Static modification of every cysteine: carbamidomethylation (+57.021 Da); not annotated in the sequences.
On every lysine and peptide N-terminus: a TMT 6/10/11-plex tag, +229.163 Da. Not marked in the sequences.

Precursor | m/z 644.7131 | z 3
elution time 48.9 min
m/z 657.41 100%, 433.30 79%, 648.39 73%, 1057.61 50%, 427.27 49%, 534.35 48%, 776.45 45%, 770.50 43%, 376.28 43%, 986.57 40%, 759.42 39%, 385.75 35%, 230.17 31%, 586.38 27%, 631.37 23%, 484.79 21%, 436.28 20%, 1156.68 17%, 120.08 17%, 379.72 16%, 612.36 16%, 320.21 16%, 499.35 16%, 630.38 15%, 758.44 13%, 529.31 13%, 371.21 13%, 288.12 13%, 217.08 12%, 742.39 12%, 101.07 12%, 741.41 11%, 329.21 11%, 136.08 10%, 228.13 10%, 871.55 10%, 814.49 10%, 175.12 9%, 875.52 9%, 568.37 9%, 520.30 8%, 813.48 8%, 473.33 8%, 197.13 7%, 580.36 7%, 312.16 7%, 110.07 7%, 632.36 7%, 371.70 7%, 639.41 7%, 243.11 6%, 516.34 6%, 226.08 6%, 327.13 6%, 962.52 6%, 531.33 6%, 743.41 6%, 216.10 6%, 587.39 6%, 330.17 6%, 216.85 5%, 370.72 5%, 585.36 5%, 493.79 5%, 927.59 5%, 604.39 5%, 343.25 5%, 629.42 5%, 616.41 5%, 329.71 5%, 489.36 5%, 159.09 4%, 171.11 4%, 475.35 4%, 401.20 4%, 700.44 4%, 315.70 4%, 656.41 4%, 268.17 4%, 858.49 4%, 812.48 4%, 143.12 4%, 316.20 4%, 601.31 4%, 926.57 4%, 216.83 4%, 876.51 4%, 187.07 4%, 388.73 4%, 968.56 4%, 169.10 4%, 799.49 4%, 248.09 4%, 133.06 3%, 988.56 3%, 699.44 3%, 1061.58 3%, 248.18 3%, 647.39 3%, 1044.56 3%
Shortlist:
* GVLSALTN(deam)AVQNTGK | 0.99
Formula: C78[13C]8H148N20[15N]2O27
Monoisotopic mass: 1931.1093 Da
Mass error: +4.2 ppm
Intensity explained: 64%
Bonds covered: 12 of 14
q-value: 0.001
Interpreted peaks:
  101.07 Imm-Q
  143.12 int AV-CO
  171.11 int AV
  187.07 int N(deam)A
  216.10 int NT
  217.08 int TN(deam)
  228.13 int VQ
  230.17 intact tag
  243.11 int QN
  288.12 int TN(deam)A
  312.16 int LTN(deam)-H2O
  315.70 y4-H2O++
  330.17 int LTN(deam)
  376.28 y1
  379.72 y5-H2O++
  388.73 y5++
  401.20 int ALTN(deam)
  433.30 y2
  499.35 b3
  516.34 y3-H2O
  534.35 y3
  568.37 b4-H2O
  586.38 b4
  629.42 a5
  630.38 y4-H2O
  631.37 y4-NH3
  648.39 y4
  657.41 b5
  758.44 y5-H2O
  759.42 y5-NH3
  770.50 b6
  776.45 y5
  858.49 y6-NH3
  871.55 b7
  875.52 y6
  968.56 b8-H2O
  986.57 b8
  1044.56 y8-NH3
  1057.61 b9
  1061.58 y8
  1156.68 b10

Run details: The biological material was derived from Rattus norvegicus. Sample conditions: material: adenohypophysis; multiplexed conditions: negative control and GnRH (gonadorelin) treated. Digestion of the proteins employed trypsin. Instrument: Q Exactive HF, HCD.